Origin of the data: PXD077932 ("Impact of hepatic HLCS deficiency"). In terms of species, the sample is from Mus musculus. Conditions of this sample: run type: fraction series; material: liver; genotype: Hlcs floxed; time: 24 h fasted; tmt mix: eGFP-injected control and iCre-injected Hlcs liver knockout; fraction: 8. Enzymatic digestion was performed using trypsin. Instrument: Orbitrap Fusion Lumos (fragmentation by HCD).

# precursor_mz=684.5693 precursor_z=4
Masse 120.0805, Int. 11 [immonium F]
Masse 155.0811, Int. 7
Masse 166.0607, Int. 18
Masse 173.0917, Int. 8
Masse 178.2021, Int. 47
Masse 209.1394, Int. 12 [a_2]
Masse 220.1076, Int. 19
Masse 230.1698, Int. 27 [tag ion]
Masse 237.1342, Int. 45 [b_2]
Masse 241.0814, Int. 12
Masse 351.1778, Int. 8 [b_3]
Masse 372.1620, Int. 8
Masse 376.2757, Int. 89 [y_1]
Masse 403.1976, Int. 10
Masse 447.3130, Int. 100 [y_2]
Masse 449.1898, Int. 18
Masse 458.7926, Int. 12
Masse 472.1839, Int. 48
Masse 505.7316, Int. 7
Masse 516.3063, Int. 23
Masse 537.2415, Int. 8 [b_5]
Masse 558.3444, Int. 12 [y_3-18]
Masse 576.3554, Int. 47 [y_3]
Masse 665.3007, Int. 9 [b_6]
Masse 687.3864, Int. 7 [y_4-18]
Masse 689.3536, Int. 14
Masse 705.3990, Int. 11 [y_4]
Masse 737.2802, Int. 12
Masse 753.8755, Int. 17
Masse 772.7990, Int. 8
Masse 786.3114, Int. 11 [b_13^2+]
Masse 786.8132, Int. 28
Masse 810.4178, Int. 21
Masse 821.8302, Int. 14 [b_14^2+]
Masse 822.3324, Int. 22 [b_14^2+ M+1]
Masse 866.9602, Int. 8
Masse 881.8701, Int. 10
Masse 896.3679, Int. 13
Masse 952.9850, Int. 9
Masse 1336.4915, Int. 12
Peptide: VHNDAQNFDYDHDAFLGAEEAK(+229.16)
Posterior probability: 90%
PTMs: a TMT 6/10/11-plex tag on K22
Molecular formula: C117[13C]4H172N31[15N]O41
Intensity explained: 53%
Protein match: Calumenin (Calu, O35887)
Species: Mus musculus
Precursor neutral mass: 2734.248 Da